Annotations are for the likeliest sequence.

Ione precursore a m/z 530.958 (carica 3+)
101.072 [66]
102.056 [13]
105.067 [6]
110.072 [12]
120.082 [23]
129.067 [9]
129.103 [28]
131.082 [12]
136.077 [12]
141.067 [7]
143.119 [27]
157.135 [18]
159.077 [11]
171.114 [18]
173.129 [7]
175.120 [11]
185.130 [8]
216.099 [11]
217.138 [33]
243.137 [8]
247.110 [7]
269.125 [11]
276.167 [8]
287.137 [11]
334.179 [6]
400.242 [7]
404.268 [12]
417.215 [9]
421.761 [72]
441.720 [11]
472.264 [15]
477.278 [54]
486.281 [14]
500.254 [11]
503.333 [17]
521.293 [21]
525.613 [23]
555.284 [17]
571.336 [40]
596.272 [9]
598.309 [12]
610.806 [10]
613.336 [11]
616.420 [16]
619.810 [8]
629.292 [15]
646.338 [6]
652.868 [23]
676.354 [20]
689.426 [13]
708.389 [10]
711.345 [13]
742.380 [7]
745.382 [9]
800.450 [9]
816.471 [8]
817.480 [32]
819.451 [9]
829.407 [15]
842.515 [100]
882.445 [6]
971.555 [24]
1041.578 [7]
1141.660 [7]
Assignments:
175.120	y(1)+
276.167	y(2)+
404.268	y(3)+
503.333	y(4)+
616.420	y(5)+
842.515	y(7)+
421.761	y(7)++
971.555	y(8)+
486.281	y(8)++
1141.660	y(10)+
571.336	y(10)++
652.868	y(11)++
159.077	b(2)+
287.137	b(3)+
477.278	y(8)-H2O++
708.389	y(12)-NH3++
141.067	b(2)-H2O+
269.125	b(3)-H2O+
131.082	a(2)+
143.119	GI-CO internal
171.114	GI internal
216.099	SQ internal
243.137	IE internal
334.179	YGI internal
101.072	imm. Q
102.056	imm. E
136.077	imm. Y
Matches:
* ASQYGIEPELVKTR | near certain, 99%
Theoretical neutral mass: 1589.8413 Da | Explained intensity: 56% | Cleavages seen: 10 of 13 | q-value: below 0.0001 | Observed mass: 1589.852 Da

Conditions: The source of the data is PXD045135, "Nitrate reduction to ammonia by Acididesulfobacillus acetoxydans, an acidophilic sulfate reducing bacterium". Sample from Acididesulfobacillus acetoxydans. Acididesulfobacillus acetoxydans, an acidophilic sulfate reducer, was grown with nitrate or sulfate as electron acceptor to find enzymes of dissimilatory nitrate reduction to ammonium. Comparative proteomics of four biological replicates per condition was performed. Sample details: strain: DSM 29876; material: cells; medium: anoxic basal medium with glycerol and yeast extract; time: mid-exponential phase; treatment: sulfate as electron acceptor (20 mM sulfate). The peptides result from digestion with trypsin. Recorded with HCD fragmentation (instrument: Orbitrap Exploris 480).